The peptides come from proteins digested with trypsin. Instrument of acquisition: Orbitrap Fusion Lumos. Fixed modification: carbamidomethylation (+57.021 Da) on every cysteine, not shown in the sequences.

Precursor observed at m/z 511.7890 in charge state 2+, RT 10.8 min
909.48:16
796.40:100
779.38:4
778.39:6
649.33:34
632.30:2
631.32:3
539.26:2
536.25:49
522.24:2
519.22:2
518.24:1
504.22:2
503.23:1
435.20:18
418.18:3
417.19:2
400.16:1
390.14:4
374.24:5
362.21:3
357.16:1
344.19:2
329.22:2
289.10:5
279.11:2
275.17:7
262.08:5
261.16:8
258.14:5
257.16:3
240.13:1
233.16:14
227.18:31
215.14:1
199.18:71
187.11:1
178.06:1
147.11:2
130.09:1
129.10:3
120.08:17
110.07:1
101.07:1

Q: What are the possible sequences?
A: LLFLTCQK
P(correct): 99%

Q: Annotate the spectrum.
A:
ion	m/z
imm(Q)	101.07
imm(F)	120.08
y1-H2O	129.10
y1-NH3	130.09
y1	147.11
a2	199.18
LT internal	215.14
b2	227.18
LF-CO internal	233.16
y2-H2O	257.16
y2-NH3	258.14
LF internal	261.16
TC internal	262.08
y2	275.17
CQ internal	289.10
FLT-H2O internal	344.19
FLT internal	362.21
b3	374.24
TCQ internal	390.14
y3-H2O	417.19
y3-NH3	418.18
y3	435.20
LTCQ internal	503.23
y4-H2O	518.24
y4-NH3	519.22
FLTC internal	522.24
y4	536.25
y5-H2O	631.32
y5-NH3	632.30
y5	649.33
y6-H2O	778.39
y6-NH3	779.38
y6	796.40
y7	909.48